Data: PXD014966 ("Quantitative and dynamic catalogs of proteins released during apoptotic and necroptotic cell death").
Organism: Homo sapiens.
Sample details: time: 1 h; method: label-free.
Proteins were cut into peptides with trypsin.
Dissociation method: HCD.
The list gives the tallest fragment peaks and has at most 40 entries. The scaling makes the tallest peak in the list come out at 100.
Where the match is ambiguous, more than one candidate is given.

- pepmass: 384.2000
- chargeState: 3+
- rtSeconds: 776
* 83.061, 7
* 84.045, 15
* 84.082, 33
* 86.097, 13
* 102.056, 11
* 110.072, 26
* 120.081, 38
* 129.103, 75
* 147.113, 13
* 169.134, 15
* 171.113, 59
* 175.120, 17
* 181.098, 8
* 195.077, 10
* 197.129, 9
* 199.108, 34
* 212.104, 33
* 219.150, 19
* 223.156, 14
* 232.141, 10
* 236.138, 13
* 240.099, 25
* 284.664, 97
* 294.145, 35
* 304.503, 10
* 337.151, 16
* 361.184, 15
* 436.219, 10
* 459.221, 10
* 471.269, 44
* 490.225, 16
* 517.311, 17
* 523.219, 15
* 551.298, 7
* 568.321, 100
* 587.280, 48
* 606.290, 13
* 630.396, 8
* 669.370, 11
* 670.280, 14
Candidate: QE(-18.01)PVKPEEGR [70%]
Observed mass: 1149.578 Da
Assigned peaks:
84.05	E-H2O immonium
84.08	K-NH3 immonium
102.06	E immonium
175.12	y1
181.10	y3^2
212.10	a2
232.14	y2
240.10	b2
294.15	y5^2
304.50	y8^3
337.15	b3
361.18	y3
436.22	b4
490.23	y4
587.28	y5